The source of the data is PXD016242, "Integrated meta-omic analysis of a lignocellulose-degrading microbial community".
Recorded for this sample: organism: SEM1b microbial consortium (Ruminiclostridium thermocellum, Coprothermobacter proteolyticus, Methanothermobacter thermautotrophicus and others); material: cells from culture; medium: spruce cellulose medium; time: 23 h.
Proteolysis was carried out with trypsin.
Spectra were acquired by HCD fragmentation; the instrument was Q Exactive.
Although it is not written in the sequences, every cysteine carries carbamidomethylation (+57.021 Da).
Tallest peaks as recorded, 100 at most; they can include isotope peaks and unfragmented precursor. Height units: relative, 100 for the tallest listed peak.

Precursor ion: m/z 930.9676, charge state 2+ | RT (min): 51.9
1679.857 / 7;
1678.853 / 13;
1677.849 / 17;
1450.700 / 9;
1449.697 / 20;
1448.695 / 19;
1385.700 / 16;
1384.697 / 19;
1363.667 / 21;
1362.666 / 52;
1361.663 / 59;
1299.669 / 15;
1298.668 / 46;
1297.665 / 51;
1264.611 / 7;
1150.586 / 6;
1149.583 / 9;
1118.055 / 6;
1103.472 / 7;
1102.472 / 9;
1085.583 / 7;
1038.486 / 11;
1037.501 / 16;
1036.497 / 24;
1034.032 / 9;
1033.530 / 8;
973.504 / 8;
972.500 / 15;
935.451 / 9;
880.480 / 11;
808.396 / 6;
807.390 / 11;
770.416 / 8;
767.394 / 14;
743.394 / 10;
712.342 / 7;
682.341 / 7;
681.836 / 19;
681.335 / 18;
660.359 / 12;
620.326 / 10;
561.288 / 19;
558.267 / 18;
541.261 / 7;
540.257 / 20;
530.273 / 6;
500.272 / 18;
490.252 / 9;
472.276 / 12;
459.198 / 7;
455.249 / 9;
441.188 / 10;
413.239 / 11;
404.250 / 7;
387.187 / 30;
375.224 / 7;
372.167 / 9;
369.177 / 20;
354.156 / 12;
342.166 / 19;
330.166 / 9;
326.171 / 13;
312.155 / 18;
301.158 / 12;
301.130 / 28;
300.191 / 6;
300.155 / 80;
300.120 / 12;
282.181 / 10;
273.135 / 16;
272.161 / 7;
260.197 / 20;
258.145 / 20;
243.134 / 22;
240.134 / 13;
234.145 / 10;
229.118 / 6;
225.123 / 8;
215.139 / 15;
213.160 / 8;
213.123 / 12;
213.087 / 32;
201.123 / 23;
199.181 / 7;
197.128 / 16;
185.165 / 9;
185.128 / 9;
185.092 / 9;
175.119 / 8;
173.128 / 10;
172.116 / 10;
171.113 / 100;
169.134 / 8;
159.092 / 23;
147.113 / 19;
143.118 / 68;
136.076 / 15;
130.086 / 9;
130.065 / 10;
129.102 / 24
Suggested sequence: GLELSPDITQM(+15.99)VADDLK [0.99]
PTMs: oxidation on M11 | Elemental formula: C79H133N19O30S | Monoisotopic mass: 1859.9186 Da | Precursor error: +1.1 ppm | Explained intensity: 60% | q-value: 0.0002 | Measured neutral mass: 1859.921 Da
Marked peaks: y1-H2O = 129.102; y1-NH3 = 130.086; a2 = 143.118; y1 = 147.113; b2 = 171.113; b2 isotope = 172.116; y2 = 260.197; a3 = 272.161; SPD internal = 300.120; b3 = 300.155; b3 isotope = 301.158; ELS-H2O internal = 312.155; PDI internal = 326.171; ELS internal = 330.166; y3 = 375.224; b4 = 413.239; a5 = 472.276; y4 = 490.252; b5 = 500.272; y5 = 561.288; y6 = 660.359; y12^2+ = 681.335; y12^2+ isotope = 681.836; y12^2+ 2nd isotope = 682.341; y7-CH4SO = 743.394; y7 = 807.390; y7 isotope = 808.396; y8 = 935.451; y9-CH4SO = 972.500; y9-CH4SO isotope = 973.504; y9 = 1036.497; y9 isotope = 1037.501; y10-CH4SO = 1085.583; y10 = 1149.583; y10 isotope = 1150.586; y11 = 1264.611; y12-CH4SO = 1297.665; y12-CH4SO isotope = 1298.668; y12-CH4SO 2nd isotope = 1299.669; y12 = 1361.663; y12 isotope = 1362.666; y12 2nd isotope = 1363.667; y13-CH4SO = 1384.697; y13-CH4SO isotope = 1385.700; y13 = 1448.695; y13 isotope = 1449.697; y13 2nd isotope = 1450.700